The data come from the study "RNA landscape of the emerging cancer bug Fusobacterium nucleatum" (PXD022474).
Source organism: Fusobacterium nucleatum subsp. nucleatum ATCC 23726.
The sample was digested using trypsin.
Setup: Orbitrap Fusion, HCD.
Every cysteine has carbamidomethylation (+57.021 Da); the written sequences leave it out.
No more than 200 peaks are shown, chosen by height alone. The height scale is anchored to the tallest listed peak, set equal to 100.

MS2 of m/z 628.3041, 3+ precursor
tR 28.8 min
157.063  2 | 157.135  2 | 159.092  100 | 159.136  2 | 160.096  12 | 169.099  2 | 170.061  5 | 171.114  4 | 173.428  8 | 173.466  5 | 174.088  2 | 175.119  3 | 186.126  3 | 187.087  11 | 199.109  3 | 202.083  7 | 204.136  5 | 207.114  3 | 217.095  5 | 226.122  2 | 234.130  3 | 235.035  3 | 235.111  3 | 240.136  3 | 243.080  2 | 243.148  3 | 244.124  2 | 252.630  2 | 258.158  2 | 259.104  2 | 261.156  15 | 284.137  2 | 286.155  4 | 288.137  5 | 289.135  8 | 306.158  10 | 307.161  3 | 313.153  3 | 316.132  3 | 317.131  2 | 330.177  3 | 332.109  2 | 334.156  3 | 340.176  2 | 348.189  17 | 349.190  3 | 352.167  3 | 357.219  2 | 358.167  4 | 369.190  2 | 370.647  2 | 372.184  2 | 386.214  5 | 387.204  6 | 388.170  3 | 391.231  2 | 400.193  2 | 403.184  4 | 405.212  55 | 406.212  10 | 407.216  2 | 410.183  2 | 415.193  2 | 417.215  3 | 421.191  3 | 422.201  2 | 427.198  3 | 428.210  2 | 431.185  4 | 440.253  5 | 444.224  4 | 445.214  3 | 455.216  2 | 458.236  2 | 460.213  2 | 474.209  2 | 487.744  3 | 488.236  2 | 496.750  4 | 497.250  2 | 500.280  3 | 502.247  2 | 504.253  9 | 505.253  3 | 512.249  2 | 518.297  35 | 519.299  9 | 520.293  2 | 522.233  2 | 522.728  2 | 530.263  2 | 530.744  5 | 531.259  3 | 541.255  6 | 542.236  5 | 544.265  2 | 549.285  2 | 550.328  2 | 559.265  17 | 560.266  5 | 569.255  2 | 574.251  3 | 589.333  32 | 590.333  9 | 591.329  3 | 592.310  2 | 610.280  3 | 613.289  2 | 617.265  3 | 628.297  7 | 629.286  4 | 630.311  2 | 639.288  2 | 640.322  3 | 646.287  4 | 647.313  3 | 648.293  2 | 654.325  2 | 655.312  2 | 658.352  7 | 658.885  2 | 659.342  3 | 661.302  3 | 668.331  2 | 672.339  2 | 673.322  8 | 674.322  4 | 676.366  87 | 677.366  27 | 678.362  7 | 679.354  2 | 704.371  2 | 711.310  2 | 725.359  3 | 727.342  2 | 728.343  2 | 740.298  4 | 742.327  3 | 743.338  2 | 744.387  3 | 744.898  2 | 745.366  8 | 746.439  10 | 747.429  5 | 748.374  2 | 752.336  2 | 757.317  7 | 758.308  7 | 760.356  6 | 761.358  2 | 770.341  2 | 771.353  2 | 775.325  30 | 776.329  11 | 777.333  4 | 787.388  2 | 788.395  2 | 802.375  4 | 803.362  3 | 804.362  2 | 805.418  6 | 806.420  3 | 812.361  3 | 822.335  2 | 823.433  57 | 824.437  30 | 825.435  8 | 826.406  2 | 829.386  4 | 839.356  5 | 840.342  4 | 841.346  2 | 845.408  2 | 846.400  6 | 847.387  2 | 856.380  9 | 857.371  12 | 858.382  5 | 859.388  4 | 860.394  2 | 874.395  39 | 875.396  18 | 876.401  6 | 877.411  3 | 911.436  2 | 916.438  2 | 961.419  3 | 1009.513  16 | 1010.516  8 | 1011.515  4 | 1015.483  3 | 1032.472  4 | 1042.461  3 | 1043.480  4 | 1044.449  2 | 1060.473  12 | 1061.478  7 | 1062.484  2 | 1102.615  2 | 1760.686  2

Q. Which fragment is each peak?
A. y2 +GK 204.14; y3 +G 261.16; y4 +S 348.19; y5 +G 405.21; y6 +I 518.30; y7 +A 589.33; y8 +S 676.37; y9 +F 823.43; y10 +W 1009.51; b2 +NS 202.08; b4 +NK 444.22; b6 +DS 646.29; b7 +E 775.33; b7++ 388.17; b8 +V 874.40; b9 +W 1060.47; b9++ 530.74; y2-H2O 186.13; y3-H2O 243.15; y4-H2O 330.18; y5-H2O 387.20; y6-H2O 500.28; y8-H2O 658.35; y8-NH3 659.34; y9-H2O 805.42; y10-NH3++ 496.75; y13-NH3++ 654.33; b4-NH3 427.20; b7-H2O 757.32; b8-H2O 856.38; b8-NH3 857.37; b9-H2O 1042.46; b9-NH3++ 522.23; b15-NH3++ 803.36; a2 174.09; a8 846.40; int IG 171.11; int FS-CO 207.11; int FS 235.11; int GSGG 259.10; int VW 286.16; int DSE 332.11; int WF 334.16; int WFS 421.19; immonium W 159.09; immonium W 13C 160.10; y4 13C 349.19; y5 13C 406.21; y5 13C2 407.22; y10-NH3++ 13C 497.25; y6 13C 519.30; y7 13C 590.33; y8 13C 677.37; b7 13C 776.33; b7 13C2 777.33; y9-H2O 13C 806.42; y9 13C 824.44; y9 13C2 825.44; b8 13C 875.40; b8 13C2 876.40; b8 13C3 877.41; y10 13C 1010.52; y10 13C2 1011.52; b9 13C 1061.48; b9 13C2 1062.48

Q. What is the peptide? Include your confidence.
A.
1. NSNKDSEVWFSAIGSGGK 99%

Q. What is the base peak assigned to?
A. That's immonium W at m/z 159.092, in other words the immonium ion of tryptophan.